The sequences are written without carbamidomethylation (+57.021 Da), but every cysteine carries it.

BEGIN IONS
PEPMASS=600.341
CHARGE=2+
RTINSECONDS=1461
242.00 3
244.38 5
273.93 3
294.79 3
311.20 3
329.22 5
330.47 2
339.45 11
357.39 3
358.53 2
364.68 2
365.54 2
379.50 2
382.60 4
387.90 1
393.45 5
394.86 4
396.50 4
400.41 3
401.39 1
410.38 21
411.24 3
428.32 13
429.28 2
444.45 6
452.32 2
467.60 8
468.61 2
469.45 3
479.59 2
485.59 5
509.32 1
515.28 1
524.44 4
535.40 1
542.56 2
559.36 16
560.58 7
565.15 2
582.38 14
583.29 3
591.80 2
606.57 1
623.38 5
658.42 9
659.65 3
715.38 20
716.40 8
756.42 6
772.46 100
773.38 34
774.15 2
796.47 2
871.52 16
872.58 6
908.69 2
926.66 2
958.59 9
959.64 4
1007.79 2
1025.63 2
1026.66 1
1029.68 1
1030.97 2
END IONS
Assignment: GLASVGGVDGLVR
Estimated confidence: high
Alternatives: none in contention
PTMs: none; Formula: C51H90N16O17; Bonds covered: 9 of 12; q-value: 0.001; Protein's organism: Streptomyces lividans; Observed mass: 1198.667 Da; Order taken from the database: G1-A3, G10-L11
Peak labels:
311.20 → b4-H2O
329.22 → b4
400.41 → a5
410.38 → b5-H2O
428.32 → b5
429.28 → b5 isotope
444.45 → y4
524.44 → b7-H2O
559.36 → y5
623.38 → b8-H2O
658.42 → y6
715.38 → y7
716.40 → y7 isotope
756.42 → b9
772.46 → y8
773.38 → y8 isotope
871.52 → y9
872.58 → y9 isotope
926.66 → b11
958.59 → y10
959.64 → y10 isotope
1025.63 → b12
1026.66 → b12 isotope

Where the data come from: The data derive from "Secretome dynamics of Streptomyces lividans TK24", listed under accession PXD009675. The origin of the sample is Streptomyces lividans TK24. Peptides were produced with trypsin as the protease. Fragmentation: CID. MS2 resolution: low (0.5 m/z tolerance).